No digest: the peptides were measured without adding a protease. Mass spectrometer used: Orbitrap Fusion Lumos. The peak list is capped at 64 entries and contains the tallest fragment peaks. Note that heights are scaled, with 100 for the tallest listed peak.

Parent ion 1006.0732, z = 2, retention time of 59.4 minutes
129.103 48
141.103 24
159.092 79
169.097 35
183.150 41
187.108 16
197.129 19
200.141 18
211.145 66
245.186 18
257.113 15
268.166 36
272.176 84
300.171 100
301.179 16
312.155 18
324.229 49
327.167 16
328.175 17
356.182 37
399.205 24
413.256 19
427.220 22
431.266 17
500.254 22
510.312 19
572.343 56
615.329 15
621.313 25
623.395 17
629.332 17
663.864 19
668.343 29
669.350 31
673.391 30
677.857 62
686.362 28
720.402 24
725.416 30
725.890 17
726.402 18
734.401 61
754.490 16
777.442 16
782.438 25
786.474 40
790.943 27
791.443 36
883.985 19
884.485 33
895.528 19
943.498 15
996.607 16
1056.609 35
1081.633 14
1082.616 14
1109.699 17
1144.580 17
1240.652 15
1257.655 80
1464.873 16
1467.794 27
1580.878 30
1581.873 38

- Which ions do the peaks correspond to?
  y2 +LL (245.186) | y3 +W (431.266) | y6 +PII (754.490) | b2 +AP (169.097) | b3 +V (268.166) | b4 +M (399.205) | b5 +T (500.254) | b7 +SV (686.362) | b9 +KE (943.498) | b11 +SN (1144.580) | b12 +L (1257.655) | b12++ (629.332) | b13++ +P (677.857) | b14 +I (1467.794) | b14++ (734.401) | b15 +I (1580.878) | b15++ (790.943) | b16++ +W (883.985) | y3-H2O (413.256) | b7-H2O (668.343) | b13-NH3++ (669.350) | b14-NH3++ (725.890) | b15-NH3++ (782.438) | a2 (141.103) | int(LPI) (324.229) | int(PIIW) (510.312) | int(PIIWL) (623.395) | immonium W (159.092) | b15++ isotope (791.443) | b16++ isotope (884.485) | b15 isotope (1581.873)

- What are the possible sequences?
  1. APVMTSVKESNLPIIWLL	99%

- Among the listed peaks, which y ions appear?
  y2, y3 and y6.

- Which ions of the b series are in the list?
  b2, b3, b4, b5, b7, b9, b11, b12, b13, b14, b15 and b16.

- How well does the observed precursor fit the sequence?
  The calculated value is m/z 1006.0685, and the resulting error is +4.7 ppm.